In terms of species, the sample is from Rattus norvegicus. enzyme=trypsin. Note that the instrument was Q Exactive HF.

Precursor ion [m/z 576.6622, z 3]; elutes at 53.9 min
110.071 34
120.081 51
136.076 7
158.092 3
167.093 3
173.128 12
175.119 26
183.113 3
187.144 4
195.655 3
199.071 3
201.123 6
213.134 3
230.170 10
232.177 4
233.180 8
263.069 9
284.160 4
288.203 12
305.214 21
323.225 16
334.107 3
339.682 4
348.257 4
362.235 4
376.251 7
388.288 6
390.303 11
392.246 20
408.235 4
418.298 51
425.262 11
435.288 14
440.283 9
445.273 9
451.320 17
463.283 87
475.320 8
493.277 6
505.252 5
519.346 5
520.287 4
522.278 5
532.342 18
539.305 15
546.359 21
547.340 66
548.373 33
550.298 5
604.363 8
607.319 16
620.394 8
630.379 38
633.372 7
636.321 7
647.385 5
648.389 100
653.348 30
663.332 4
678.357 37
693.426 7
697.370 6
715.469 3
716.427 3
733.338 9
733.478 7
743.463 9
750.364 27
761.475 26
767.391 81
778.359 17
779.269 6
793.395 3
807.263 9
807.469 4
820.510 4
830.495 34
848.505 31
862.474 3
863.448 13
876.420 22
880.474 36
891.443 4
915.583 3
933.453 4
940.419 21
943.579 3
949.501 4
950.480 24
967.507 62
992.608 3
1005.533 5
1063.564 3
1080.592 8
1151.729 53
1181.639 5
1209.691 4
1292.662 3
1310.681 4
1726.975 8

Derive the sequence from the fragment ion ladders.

Precursor (3+) at m/z 576.6622: neutral mass 1726.965 Da.

y-ion series, C-terminus onward, starting at 19.018 (water plus a proton):
y1 175.119: +156.101 = R
y2 288.203: +113.084 = L/I
y3 425.262: +137.059 = H
y4 539.305: +114.043 = N
y5 653.348: +114.043 = N
y6 767.391: +114.043 = N
y7 880.474: +113.083 = L/I
y8 967.507: +87.033 = S
y9 1080.592: +113.085 = L/I
y10 1181.639: +101.047 = T
y11 1310.681: +129.042 = E
Gap from the last y ion to MH+: 417.29 = L/I with the terminal +304.21

b ions read from the N-terminal end; the starting point is a proton (1.007):
b1 418.298: +417.291 = L/I with the terminal +304.21
b2 547.340: +129.042 = E
b3 648.389: +101.049 = T
b4 761.475: +113.086 = L/I
b5 848.505: +87.030 = S

Answer: the peptide is (+304.21)-LETLSLNNNHLR, with calculated mass 1726.965 Da. The steps do not tell L from I, so the letters chosen there are not shown by the ladders.

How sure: 0.99
Peak annotations: 648.39: b3, 767.39: y6, 547.34: b2, 967.51: y8, 418.30: b1, 630.38: b3-H2O, 880.47: y7, 110.07: immonium H, 830.50: b5-H2O, 848.51: b5, 653.35: y5, 750.36: y6-NH3, 761.48: b4, 175.12: y1, 950.48: y8-NH3, 305.21: cleaved tag, 539.31: y4, 863.45: y7-NH3, 288.20: y2, 173.13: internal LS-CO, 425.26: y3, 390.30: a1, 743.46: b4-H2O, 1080.59: y9, 620.39: a3, 636.32: y5-NH3, 733.48: a4, 201.12: internal LS, 519.35: a2, 1181.64: y10, 522.28: y4-NH3, 1310.68: y11, 820.51: a5, 949.50: y8-H2O, 408.24: y3-NH3, 183.11: internal LS-H2O, 943.58: b6-H2O, 1063.56: y9-NH3, 213.13: y3²⁺, 1292.66: y11-H2O, 158.09: y1-NH3